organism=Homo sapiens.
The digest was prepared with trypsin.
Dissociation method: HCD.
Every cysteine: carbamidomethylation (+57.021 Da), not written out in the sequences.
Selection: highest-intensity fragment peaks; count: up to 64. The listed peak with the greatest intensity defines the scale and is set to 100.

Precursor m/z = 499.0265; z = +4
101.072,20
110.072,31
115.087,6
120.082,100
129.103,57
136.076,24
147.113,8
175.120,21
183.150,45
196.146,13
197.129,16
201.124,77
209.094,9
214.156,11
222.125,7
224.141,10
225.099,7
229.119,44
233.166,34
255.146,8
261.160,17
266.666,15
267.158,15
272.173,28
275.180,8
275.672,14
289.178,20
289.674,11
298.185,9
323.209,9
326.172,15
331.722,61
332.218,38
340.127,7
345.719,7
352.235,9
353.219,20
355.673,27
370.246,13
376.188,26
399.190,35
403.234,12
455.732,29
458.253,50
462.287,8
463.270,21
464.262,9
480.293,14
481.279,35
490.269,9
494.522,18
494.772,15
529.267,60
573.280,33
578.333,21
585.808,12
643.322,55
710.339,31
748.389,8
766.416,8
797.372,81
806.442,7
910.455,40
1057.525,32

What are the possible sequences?
QLKQPIDIFLSHDWPR
Confidence in the match: 99%
Also possible: none

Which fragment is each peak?
175.120 (y1) | 272.173 (y2) | 458.253 (y3) | 573.280 (y4) | 710.339 (y5) | 355.673 (y5++) | 797.372 (y6) | 399.190 (y6++) | 910.455 (y7) | 455.732 (y7++) | 1057.525 (y8) | 529.267 (y8++) | 585.808 (y9++) | 643.322 (y10++) | 748.389 (y12++) | 370.246 (b3) | 298.185 (b5++) | 255.146 (y2-NH3) | 224.141 (b2-H2O) | 352.235 (b3-H2O) | 353.219 (b3-NH3) | 480.293 (b4-H2O) | 481.279 (b4-NH3) | 578.333 (b5-NH3) | 289.178 (b5-H2O++) | 345.719 (b6-H2O++) | 806.442 (b7-NH3) | 403.234 (b7-H2O++) | 101.072 (a1) | 214.156 (a2) | 494.522 (p-H2O++++) | 494.772 (p-NH3++++) | 201.124 (LS internal) | 225.099 (SH internal) | 229.119 (ID internal) | 233.166 (IF-CO internal) | 261.160 (IF internal) | 326.172 (PID internal) | 340.127 (SHD internal) | 376.188 (DIF internal) | 110.072 (imm. H) | 120.082 (imm. F)

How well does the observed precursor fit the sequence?
Calculated m/z 499.0218 implies an error of +9.4 ppm.

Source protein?
Lariat debranching enzyme (DBR1, Q9UK59), residues 163 to 178.

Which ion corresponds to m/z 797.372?
The ion at m/z 797.372 is y6, corresponding to the last 6 residues (SHDWPR), charge 1+.

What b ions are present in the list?
b3 and b5.